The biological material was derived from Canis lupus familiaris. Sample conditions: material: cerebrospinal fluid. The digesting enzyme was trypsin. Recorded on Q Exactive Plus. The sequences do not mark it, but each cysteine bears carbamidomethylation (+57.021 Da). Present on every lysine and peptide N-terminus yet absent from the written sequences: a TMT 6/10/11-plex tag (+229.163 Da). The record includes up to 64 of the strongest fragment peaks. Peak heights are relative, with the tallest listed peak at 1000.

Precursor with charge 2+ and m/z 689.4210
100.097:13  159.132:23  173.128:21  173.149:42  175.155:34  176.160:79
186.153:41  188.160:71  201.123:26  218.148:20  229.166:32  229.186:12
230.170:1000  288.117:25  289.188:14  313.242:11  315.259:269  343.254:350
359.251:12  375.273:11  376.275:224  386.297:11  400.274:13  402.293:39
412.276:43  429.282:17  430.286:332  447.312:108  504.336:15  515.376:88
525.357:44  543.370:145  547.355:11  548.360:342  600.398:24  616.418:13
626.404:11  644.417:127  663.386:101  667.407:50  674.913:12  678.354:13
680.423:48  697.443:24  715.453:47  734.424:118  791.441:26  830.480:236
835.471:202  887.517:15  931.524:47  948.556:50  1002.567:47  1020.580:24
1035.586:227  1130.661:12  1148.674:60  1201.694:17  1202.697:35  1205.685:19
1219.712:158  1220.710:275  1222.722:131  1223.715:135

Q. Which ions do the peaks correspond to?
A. 173.128 -> internal SI-CO; 201.123 -> internal SI; 230.170 -> intact tag; 288.117 -> internal TAD; 315.259 -> a(1)+; 343.254 -> b(1)+; 359.251 -> y(1)-NH3+; 376.275 -> y(1)+; 402.293 -> a(2)+; 412.276 -> b(2)-H2O+; 430.286 -> b(2)+; 447.312 -> y(2)+; 515.376 -> a(3)+; 525.357 -> b(3)-H2O+; 543.370 -> b(3)+; 548.360 -> y(3)+; 616.418 -> a(4)+; 626.404 -> b(4)-H2O+; 644.417 -> b(4)+; 663.386 -> y(4)+; 697.443 -> b(5)-H2O+; 715.453 -> b(5)+; 734.424 -> y(5)+; 830.480 -> b(6)+; 835.471 -> y(6)+; 931.524 -> b(7)+; 948.556 -> y(7)+; 1002.567 -> b(8)+; 1035.586 -> y(8)+

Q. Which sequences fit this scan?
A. ISITADTAK - 99%

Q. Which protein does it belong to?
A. Ig-like domain-containing protein (A0A8P0P380), residues 85 to 93; it is shared, with other genes numbering 1.

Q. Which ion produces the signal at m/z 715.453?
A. m/z 715.453 represents b(5)+, namely the first 5 residues (ISITA), charge 1+.